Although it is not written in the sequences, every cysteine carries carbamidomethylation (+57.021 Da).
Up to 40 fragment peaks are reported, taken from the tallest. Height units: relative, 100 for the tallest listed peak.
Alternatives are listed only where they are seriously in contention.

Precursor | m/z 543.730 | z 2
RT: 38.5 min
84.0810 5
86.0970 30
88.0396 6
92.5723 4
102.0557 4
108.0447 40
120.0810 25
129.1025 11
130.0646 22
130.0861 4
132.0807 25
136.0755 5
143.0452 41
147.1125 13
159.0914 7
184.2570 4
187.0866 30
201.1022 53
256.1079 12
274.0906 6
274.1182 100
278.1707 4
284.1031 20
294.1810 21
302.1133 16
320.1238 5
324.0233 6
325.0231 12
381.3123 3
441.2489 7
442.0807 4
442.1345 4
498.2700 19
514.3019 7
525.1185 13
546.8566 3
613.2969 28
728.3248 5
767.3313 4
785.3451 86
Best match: DWGDN[Deamidated]GFFK
Confidence in the match: 99%
Modifications: deamidation on N5; Formula: C51H63N11O16; Theoretical neutral mass: 1085.4454 Da; Protein's organism: Homo sapiens; Neutral mass: 1085.445 Da; Stretches of unproven order: D1-W2
Annotated peaks:
- a2, 274.12
- y7, 785.35
- y5, 613.30
- immonium F, 120.08
- y2, 294.18
- b2-H2O, 284.10
- y4, 498.27
- b2, 302.11
- y1, 147.11
- y1-H2O, 129.10
- immonium W, 159.09
- y3, 441.25
- a1, 88.04
- N[Deamidated]GF internal, 320.12
- y6, 728.32
- immonium K-NH3, 84.08
- y7-H2O, 767.33
- y1-NH3, 130.09

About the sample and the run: This sample is of Homo sapiens origin. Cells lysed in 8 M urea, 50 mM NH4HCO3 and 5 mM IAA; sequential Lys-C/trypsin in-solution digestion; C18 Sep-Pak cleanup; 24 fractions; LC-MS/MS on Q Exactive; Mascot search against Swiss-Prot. Sample conditions: run type: fraction series; strain: Hep3B; material: cells; health: hepatocellular carcinoma; method: Q Exactive, data-dependent LC-MS/MS; fraction: fraction 2. Fragment ions were generated by HCD.